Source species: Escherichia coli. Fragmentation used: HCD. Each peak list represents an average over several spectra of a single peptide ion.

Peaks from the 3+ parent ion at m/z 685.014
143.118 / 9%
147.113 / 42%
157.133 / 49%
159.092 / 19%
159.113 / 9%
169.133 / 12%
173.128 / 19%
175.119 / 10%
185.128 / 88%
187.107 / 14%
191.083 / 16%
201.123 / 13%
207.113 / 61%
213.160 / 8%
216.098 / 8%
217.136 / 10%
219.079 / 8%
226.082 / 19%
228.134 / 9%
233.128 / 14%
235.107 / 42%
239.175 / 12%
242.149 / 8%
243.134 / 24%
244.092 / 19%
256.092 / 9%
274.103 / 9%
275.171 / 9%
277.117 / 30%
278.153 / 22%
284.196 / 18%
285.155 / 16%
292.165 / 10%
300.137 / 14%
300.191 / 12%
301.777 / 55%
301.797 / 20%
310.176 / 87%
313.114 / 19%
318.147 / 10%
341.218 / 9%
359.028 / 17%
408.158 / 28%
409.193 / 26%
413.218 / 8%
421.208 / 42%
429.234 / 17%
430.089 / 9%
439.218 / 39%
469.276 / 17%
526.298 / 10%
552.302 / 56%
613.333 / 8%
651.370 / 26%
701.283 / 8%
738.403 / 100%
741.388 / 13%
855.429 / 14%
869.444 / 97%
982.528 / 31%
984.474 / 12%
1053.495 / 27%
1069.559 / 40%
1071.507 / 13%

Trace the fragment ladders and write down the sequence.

A neutral mass of 2052.020 Da follows from the precursor at m/z 685.014 with charge 3+.

Stepping through the y ions from the C-terminus, beginning from water plus a proton (19.018):
y1 147.113: +128.095 = K
y2 310.176: +163.063 = Y
y3 439.218: +129.042 = E
y4 552.302: +113.084 = L/I
y5 651.370: +99.068 = V
y6 738.403: +87.033 = S
y7 869.444: +131.041 = M
y8 982.528: +113.084 = L/I
y9 1069.559: +87.031 = S
MH+ minus the last y ion: 983.47 = an unassigned stretch

b series, N-terminal end first, starting from the mass of a proton (1.007):
b2 185.128: +184.121 = maybe A + L/I; order not shown
b3 284.196: +99.068 = V
b4 341.218: +57.022 = G
b5 469.276: +128.058 = Q
b6 526.298: +57.022 = G
b7 613.333: +87.035 = S
b8 741.388: +128.055 = Q
b9 855.429: +114.041 = N
b10 984.474: +129.045 = E
b11 1071.507: +87.033 = S

Reading, N- to C-terminus: (184.121 Da)VGQGSQNESLMSVLEYK (unresolved stretches are given as masses). Read L as L or I.

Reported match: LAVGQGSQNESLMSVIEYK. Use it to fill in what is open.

184.121 Da is LA, whose residues add up to 184.121.
The whole peptide comes to 2052.020 Da, against 2052.020 measured.

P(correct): 99%
Peak annotations: y6 = 738.403, y7 = 869.444, b2 = 185.128, y2 = 310.176, y4 = 552.302, a2 = 157.133, y3-H2O = 421.208, y1 = 147.113, y9 = 1069.559, y3 = 439.218, y8 = 982.528, b11-H2O = 1053.495, y5 = 651.370, internal IE = 243.134, internal SL-CO = 173.128, internal NE = 244.092, internal NE-H2O = 226.082, b3 = 284.196, internal SVIE = 429.234, b5 = 469.276, internal VGQ = 285.155, internal MS-CO = 191.083, internal MSV-H2O = 300.137, internal SV = 187.107, b9 = 855.429, internal SL = 201.123, b11 = 1071.507, b8 = 741.388, internal SVI = 300.191, b10 = 984.474, internal MSV = 318.147, b6 = 526.298, y2-H2O = 292.165, b4 = 341.218, internal SV-CO = 159.113, internal AVG = 228.134, b7 = 613.333, internal MS = 219.079, internal VI = 213.160, internal SQ = 216.098